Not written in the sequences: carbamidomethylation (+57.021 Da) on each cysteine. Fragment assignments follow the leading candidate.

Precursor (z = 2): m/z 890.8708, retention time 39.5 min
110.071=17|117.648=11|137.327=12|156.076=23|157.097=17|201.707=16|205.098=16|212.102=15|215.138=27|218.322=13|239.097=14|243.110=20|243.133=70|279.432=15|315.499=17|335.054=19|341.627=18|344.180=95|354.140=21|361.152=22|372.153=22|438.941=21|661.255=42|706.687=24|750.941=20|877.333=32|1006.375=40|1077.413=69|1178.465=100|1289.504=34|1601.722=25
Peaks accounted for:
ion	m/z
y1	156.076
y2	243.110
y3	372.153
y6	661.255
y8	877.333
y9	1006.375
y10	1077.413
y11	1178.465
b2	243.133
b3	344.180
y3-H2O	354.140
y12-NH3	1289.504
a2	215.138
internal TMQ	361.152
imm H	110.071
Ranking:
- LETMQTAESESAMESH	0.99
Modifications: none | Chemical formula: C70H113N19O31S2 | Monoisotopic mass: 1779.7291 Da | Error: -1.2 ppm | Intensity explained: 70% | Backbone bonds with an ion: 10 of 15 | Source protein: Ankyrin repeat domain-containing protein 46 (ANKRD46, Q86W74) | Residues: 147-162 | Species: Homo sapiens | Neutral mass: 1779.727 Da

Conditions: Taxon: Homo sapiens. Which fragmentation method? HCD.